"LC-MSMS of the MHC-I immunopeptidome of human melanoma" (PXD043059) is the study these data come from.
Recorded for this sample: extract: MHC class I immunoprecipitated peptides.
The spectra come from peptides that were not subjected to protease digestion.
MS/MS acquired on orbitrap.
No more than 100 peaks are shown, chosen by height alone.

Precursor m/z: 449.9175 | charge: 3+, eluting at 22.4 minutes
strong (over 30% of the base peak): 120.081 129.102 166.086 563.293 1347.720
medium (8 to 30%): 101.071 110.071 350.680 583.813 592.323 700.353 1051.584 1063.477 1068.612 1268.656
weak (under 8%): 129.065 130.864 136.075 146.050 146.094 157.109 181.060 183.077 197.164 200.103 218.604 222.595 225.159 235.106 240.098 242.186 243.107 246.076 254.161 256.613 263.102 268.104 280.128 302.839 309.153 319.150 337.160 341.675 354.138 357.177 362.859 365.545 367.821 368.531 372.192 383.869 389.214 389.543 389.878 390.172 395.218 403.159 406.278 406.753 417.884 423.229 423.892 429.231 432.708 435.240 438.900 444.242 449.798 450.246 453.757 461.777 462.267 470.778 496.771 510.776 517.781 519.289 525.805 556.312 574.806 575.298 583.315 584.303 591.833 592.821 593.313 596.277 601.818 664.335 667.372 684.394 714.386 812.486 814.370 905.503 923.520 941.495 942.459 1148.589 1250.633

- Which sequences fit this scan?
  KLKEANKQQNF
Match probability: 0.99
Next best: none found

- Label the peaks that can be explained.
  101.07  imm(Q)
120.08  imm(F)
166.09  y1
225.16  b2-NH3
242.19  b2
263.10  y2-NH3
280.13  y2
406.75  b7++
444.24  precursor-NH3+++
461.78  b8-H2O++
462.27  b8-NH3++
470.78  b8++
525.81  b9-H2O++
583.32  b10-NH3++
591.83  b10++
601.82  y10-NH3++
664.34  y5
667.37  b6-NH3
684.39  b6
812.49  b7
923.52  b8-NH3
1051.58  b9-NH3
1068.61  b9